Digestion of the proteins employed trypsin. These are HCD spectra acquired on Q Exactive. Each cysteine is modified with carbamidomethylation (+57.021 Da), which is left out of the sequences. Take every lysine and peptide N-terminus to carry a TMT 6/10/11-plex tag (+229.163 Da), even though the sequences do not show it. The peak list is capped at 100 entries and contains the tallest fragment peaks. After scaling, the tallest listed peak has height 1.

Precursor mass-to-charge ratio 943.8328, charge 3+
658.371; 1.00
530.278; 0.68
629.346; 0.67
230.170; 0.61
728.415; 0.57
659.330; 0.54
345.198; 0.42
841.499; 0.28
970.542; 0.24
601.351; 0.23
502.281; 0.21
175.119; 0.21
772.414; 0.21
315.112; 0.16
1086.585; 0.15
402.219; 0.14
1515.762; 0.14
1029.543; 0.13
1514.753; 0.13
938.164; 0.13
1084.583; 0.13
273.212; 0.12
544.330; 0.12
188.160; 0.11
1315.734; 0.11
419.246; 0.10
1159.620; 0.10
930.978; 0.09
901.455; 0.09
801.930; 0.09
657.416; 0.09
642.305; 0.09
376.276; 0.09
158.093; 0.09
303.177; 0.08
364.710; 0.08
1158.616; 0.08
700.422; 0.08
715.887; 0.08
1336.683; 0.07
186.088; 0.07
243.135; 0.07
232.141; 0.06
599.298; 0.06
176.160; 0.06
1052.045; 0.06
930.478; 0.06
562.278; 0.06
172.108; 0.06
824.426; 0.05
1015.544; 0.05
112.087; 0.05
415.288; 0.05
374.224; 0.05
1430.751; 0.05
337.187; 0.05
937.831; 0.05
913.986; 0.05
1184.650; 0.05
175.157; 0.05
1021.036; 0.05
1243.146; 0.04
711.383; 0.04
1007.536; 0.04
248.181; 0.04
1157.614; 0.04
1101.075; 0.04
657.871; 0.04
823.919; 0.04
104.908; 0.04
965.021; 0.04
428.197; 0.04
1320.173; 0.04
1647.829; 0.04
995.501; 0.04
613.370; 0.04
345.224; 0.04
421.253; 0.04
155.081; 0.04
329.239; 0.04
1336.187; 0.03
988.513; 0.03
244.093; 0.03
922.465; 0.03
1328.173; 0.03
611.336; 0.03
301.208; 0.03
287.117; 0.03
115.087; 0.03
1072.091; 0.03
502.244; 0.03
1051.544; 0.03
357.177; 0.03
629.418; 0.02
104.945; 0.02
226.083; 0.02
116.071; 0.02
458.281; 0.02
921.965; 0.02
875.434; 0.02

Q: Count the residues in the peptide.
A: The peptide is 22 residues long.

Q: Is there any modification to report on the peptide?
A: No, none to report.

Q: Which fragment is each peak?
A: 112.09 is Imm-R-NH3 | 155.08 is int PG | 158.09 is y1-NH3 | 175.12 is y1 | 186.09 is int GQ | 226.08 is int EN-H2O | 230.17 is intact tag | 232.14 is y2 | 243.14 is int LE | 244.09 is int EN | 315.11 is int PGC | 345.20 is b1 | 345.22 is y3 | 357.18 is int LEN | 374.22 is a2 | 402.22 is b2 | 415.29 is int GK | 428.20 is int LPGC | 502.28 is a3 | 530.28 is b3 | 544.33 is int GKE | 562.28 is y5 | 601.35 is a4 | 611.34 is b4-H2O | 629.35 is b4 | 642.31 is y6-NH3 | 657.42 is int GKEL | 658.37 is y10(2+) | 659.33 is y6 | 700.42 is a5 | 711.38 is b5-NH3 | 715.89 is y11(2+) | 728.42 is b5 | 772.41 is y7 | 823.92 is y13(2+) | 824.43 is y13(2+) 13C | 841.50 is b6 | 901.46 is y8 | 921.97 is y15-NH3(2+) | 922.47 is y15-NH3(2+) 13C | 930.48 is y15(2+) | 930.98 is y15(2+) 13C | 937.83 is precursor-H2O(3+) | 938.16 is precursor-NH3(3+) | 965.02 is b14(2+) | 970.54 is b7 | 1021.04 is b15-NH3(2+) | 1029.54 is b15(2+) | 1051.54 is y17(2+) | 1052.05 is y17(2+) 13C | 1084.58 is b8 | 1101.08 is y18(2+) | 1243.15 is b19(2+) | 1315.73 is y10 | 1430.75 is y11 | 1514.75 is b12 | 1515.76 is b12 13C

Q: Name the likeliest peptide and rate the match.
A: {"DGQVVLENVSEDGKELPGCLGR": "almost certain"}

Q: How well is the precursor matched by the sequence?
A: With a calculated m/z of 943.8321, the error comes to +0.8 ppm.

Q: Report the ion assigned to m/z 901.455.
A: The identity of the m/z 901.455 peak is y8: the last 8 residues (ELPGCLGR), charge 1+.